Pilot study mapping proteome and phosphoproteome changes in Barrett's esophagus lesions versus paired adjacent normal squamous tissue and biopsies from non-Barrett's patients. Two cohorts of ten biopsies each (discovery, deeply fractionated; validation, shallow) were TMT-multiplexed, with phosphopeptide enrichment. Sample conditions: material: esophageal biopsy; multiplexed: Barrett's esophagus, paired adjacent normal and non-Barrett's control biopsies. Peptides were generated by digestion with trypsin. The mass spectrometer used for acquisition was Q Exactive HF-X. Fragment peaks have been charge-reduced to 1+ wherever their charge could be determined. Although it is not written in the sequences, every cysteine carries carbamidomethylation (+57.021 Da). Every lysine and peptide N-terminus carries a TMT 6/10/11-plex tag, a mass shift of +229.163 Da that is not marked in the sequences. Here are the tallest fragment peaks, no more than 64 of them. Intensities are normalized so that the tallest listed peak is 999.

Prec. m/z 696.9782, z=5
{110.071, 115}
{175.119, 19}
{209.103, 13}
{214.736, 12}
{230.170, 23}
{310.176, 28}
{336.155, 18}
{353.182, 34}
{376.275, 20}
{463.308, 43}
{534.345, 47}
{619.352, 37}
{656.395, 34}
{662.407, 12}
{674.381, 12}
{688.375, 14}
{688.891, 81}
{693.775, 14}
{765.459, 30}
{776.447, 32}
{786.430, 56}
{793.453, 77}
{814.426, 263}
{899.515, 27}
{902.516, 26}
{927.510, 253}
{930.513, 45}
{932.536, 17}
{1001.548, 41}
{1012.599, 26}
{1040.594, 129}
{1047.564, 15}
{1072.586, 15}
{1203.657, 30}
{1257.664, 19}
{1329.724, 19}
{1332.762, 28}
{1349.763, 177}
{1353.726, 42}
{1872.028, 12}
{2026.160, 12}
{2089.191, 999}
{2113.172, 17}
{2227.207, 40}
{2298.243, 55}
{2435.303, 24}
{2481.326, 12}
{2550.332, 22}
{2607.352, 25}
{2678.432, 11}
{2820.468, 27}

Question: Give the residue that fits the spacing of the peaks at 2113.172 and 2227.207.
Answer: The observed gap, 114.035, agrees with the residue mass of asparagine (N), 114.043.

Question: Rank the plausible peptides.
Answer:
1. LGQGAHHAAGQAGKELQNAHNGVNQASK, probability 99%

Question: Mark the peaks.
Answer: [(927.510, "b15-18(2+)"), (110.071, "imm. H"), (793.453, "b6"), (2298.243, "b19"), (534.345, "y3"), (930.513, "b7"), (463.308, "y2"), (1001.548, "b8"), (2227.207, "b18"), (656.395, "b5"), (776.447, "y5"), (765.459, "a6"), (902.516, "a7"), (2435.303, "b20"), (230.170, "whole tag"), (376.275, "y1"), (1257.664, "b11"), (2113.172, "b17"), (932.536, "y7"), (1072.586, "b9"), (1872.028, "b15"), (662.407, "y4")]

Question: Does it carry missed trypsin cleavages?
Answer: After K14; 1 in total.